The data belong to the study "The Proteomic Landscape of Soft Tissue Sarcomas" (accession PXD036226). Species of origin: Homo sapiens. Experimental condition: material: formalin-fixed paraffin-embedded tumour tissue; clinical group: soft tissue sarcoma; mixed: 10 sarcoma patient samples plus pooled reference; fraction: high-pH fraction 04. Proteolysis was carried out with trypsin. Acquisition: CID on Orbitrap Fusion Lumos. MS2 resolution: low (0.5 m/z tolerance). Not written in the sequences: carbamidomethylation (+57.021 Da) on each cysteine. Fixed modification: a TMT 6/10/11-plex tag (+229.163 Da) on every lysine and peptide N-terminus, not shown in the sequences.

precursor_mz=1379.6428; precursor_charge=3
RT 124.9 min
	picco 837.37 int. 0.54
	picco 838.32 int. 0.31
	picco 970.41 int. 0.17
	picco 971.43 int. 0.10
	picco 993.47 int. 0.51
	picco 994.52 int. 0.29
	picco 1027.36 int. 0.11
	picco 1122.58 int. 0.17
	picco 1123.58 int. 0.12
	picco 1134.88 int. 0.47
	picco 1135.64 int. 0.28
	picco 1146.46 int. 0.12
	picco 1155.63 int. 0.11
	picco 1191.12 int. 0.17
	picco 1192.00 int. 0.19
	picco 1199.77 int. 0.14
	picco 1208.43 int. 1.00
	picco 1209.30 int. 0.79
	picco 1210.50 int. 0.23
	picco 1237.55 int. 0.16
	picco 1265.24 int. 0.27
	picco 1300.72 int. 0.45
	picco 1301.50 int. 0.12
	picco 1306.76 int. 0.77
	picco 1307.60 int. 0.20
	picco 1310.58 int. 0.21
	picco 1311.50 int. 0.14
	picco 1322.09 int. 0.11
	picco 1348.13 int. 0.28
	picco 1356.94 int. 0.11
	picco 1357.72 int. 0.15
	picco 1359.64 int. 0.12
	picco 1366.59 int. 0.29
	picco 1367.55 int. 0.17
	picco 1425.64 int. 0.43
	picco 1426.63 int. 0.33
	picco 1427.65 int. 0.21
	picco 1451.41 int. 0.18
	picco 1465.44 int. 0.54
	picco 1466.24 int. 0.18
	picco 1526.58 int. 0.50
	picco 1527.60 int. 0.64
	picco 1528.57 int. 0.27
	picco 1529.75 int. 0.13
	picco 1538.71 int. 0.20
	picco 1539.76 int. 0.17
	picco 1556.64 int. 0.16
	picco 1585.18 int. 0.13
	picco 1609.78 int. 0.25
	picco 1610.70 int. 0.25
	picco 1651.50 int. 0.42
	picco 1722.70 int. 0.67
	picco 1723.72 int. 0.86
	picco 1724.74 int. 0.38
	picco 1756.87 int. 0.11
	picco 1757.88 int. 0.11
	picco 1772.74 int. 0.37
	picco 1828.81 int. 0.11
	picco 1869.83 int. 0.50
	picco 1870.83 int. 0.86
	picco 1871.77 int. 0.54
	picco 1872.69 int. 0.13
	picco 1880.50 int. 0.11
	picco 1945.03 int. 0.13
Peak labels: y7+ (837.37), y7+ isotope (838.32), b5+ (970.41), b5+ isotope (971.43), y9+ (993.47), y9+ isotope (994.52), b6+ (1027.36), y10+ (1122.58), y10+ isotope (1123.58), y21++ (1134.88), b17-H2O++ (1146.46), b17++ (1155.63), b18++ (1191.12), y22++ (1208.43), b8+ (1237.55), y12+ (1310.58), y12+ isotope (1311.50), b21++ (1356.94), b9+ (1366.59), b9+ isotope (1367.55), y13+ (1425.64), y13+ isotope (1426.63), b10+ (1526.58), y14+ (1538.71), y14+ isotope (1539.76), y15+ (1609.78), y15+ isotope (1610.70), b12+ (1722.70), b12+ isotope (1723.72), y16+ (1756.87), y16+ isotope (1757.88), b13+ (1869.83), b31-H2O++ (1870.83)
Top candidate: CPCCYGPLECPVFPTELAFALDTSEGVNQDTFGR
Reliability: 99%
Could also be: none in contention
Modified residues: only the fixed ones
Molecular formula: C177[13C]4H271N44[15N]O58S4
Calculated mass: 4135.8627 Da
Precursor mass error: +10.6 ppm
Share of listed intensity explained: 55%
Backbone bonds with an ion: 16 of 33
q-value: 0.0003
Source protein: Collagen alpha-3(VI) chain (COL6A3, P12111)
Location: 2387-2420
Taxon: Homo sapiens
Observed mass: 4135.907 Da
Order not fixed by the main ion series: C1-Y5, P7-L8, P11-V12, P14-L17, T23-S24, G26-V27, N28-R34